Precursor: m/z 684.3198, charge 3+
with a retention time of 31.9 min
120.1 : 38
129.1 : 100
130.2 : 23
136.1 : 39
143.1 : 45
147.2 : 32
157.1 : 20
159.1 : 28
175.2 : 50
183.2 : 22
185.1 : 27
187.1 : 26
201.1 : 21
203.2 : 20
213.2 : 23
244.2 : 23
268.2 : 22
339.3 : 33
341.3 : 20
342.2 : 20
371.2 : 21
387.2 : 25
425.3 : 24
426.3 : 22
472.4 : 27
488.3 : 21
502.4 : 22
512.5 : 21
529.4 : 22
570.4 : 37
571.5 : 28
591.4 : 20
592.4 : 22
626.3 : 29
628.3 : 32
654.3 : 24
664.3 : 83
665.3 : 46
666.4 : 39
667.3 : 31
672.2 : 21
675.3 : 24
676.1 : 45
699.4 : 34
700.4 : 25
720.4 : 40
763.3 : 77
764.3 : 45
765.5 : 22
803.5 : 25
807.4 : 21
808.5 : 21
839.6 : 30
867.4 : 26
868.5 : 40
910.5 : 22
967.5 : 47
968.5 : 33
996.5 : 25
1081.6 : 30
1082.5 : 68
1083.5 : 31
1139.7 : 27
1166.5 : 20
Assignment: (cam)-ATNAGGVAVSGLEM(ox)SQNSER (prob. 80%)
Fragment matches:
120.1 : 38 [?]
129.1 : 100 [b1+]
130.2 : 23 [?]
136.1 : 39 [?]
143.1 : 45 [?]
147.2 : 32 [?]
157.1 : 20 [y1-H2O+]
159.1 : 28 [?]
175.2 : 50 [y1+]
183.2 : 22 [?]
185.1 : 27 [?]
187.1 : 26 [?]
201.1 : 21 [?]
203.2 : 20 [?]
213.2 : 23 [?]
244.2 : 23 [?]
268.2 : 22 [?]
339.3 : 33 [?]
341.3 : 20 [?]
342.2 : 20 [?]
371.2 : 21 [?]
387.2 : 25 [a4+]
425.3 : 24 [?]
426.3 : 22 [?]
472.4 : 27 [?]
488.3 : 21 [y4-NH3+]
502.4 : 22 [?]
512.5 : 21 [?]
529.4 : 22 [b6+]
570.4 : 37 [?]
571.5 : 28 [?]
591.4 : 20 [?]
592.4 : 22 [?]
626.3 : 29 [?]
628.3 : 32 [b7+]
654.3 : 24 [?]
664.3 : 83 [?]
665.3 : 46 [?]
666.4 : 39 [?]
667.3 : 31 [?]
672.2 : 21 [?]
675.3 : 24 [?]
676.1 : 45 [?]
699.4 : 34 [b8+]
700.4 : 25 [?]
720.4 : 40 [y6+]
763.3 : 77 [?]
764.3 : 45 [?]
765.5 : 22 [?]
803.5 : 25 [?]
807.4 : 21 [?]
808.5 : 21 [?]
839.6 : 30 [?]
867.4 : 26 [y7+]
868.5 : 40 [?]
910.5 : 22 [?]
967.5 : 47 [?]
968.5 : 33 [?]
996.5 : 25 [y8+]
1081.6 : 30 [?]
1082.5 : 68 [?]
1083.5 : 31 [?]
1139.7 : 27 [?]
1166.5 : 20 [y10+]

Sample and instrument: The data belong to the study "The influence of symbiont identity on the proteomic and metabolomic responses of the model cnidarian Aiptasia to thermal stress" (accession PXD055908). Species of origin: Exaiptasia diaphana. Recorded for this sample: material: host tissue fraction (symbionts removed). For digestion, trypsin was used. Fragmentation by HCD; spectra measured on Orbitrap Fusion Lumos. Fragment masses are of low resolution, good to about 0.5 m/z.